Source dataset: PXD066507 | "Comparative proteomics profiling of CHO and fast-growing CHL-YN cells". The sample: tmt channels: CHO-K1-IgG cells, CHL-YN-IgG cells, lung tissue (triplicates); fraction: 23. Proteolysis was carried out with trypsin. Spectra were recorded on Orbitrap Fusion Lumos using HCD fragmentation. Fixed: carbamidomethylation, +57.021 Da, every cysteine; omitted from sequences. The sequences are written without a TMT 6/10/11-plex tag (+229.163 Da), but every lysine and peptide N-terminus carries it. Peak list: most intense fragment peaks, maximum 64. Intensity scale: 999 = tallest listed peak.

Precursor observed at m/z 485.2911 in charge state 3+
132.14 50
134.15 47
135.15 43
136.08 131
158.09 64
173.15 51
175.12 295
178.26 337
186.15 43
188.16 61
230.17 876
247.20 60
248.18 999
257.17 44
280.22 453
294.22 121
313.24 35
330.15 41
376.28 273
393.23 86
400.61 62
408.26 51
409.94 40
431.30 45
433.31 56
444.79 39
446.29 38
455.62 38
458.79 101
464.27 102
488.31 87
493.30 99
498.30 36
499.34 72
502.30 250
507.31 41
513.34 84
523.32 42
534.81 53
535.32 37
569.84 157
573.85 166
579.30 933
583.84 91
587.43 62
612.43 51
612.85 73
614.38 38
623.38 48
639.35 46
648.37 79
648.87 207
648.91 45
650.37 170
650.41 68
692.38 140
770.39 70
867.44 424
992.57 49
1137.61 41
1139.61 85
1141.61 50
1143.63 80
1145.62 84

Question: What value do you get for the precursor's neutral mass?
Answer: Multiplying (m/z − 1.00728) by 3 gives a neutral mass of 1452.851 Da.

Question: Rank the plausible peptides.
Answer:
1. KPMTSYLR (prob. 99%)

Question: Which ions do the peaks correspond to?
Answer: [(136.08, "immonium Y"), (158.09, "y1-NH3+"), (175.12, "y1+"), (230.17, "intact tag"), (294.22, "b1++"), (330.15, "int. PMT"), (408.26, "b3++"), (458.79, "b4++"), (493.30, "b5-H2O++"), (502.30, "b5++"), (583.84, "b6++"), (587.43, "b1+"), (639.35, "y5+"), (770.39, "y6+"), (867.44, "y7+")]

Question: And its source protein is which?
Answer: Transcription factor A, mitochondrial (Tfam, A0A8C2MNZ5), residues 52 to 59.